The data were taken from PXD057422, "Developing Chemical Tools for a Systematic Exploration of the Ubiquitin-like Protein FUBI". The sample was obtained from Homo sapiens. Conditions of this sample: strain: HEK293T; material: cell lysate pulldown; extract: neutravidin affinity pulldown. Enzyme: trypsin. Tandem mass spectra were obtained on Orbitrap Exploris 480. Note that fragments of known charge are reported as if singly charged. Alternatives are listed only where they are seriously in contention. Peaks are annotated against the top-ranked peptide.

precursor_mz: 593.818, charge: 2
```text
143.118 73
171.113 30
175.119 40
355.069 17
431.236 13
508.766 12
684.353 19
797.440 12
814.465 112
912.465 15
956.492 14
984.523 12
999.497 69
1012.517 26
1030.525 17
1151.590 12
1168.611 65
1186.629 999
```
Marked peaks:
1186.629,precursor
814.465,y7
143.118,a2
999.497,y9-NH3
175.119,y1
171.113,b2
1012.517,b10
684.353,y6-NH3
912.465,y8-NH3
431.236,y4
797.440,y7-NH3
508.766,y9^2
984.523,a10
Proposed peptide: AVSDLNRAGQR (confidence 90%)
Calculated mass: 1185.6214 Da | Bond coverage: 4 of 10 | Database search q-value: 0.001 | From protein: Pyruvate carboxylase, mitochondrial (PC, P11498) | Residues: 1064-1074 | Neutral mass: 1185.621 Da